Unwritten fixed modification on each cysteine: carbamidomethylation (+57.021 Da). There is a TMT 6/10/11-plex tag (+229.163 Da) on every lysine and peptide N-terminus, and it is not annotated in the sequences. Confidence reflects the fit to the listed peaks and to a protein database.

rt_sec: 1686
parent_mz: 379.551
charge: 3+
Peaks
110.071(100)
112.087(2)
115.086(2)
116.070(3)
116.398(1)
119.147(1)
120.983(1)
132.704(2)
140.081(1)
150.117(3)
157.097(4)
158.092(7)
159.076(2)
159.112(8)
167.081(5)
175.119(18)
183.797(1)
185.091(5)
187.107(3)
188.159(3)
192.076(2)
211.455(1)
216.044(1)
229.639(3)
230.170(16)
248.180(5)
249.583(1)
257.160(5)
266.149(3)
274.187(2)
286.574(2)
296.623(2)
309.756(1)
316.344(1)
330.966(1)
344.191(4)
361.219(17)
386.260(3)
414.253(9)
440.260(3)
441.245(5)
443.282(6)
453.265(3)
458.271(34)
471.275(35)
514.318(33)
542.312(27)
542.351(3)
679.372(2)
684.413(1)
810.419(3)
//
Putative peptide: PSGAHPSVR 99%
Modifications: only the fixed ones | Theoretical neutral mass: 1135.6301 Da | Share of listed intensity explained: 89% | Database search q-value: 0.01 | Protein match: KH domain-containing, RNA-binding, signal transduction-associated protein 1 (KHDRBS1, Q07666) | Position in protein: 23-31 | Termini: one end was not made by the enzyme
Peak identities: 110.07 imm H, 471.28 b3, 458.27 y4, 514.32 a4, 542.31 b4, 175.12 y1, 361.22 y3, 230.17 tag ion, 414.25 b2, 159.11 internal SV-CO, 158.09 y1-NH3, 443.28 a3, 441.25 y4-NH3, 257.16 y2-NH3, 167.08 internal PS-H2O, 185.09 internal PS, 157.10 internal PS-CO, 344.19 y3-NH3, 810.42 y8, 440.26 y4-H2O, 453.27 b3-H2O, 187.11 internal SV, 386.26 a2, 229.64 y4 2+, 112.09 imm R-NH3, 274.19 y2, 679.37 b5

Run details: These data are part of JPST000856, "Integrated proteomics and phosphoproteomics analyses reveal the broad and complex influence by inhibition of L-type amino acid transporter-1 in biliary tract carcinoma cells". The analysed material came from Homo sapiens. Sample details: strain: KKU-213; material: biliary tract cancer cells; extract: IMAC phosphopeptide enrichment. Protein cleavage by trypsin. For these measurements the instrument was Q Exactive.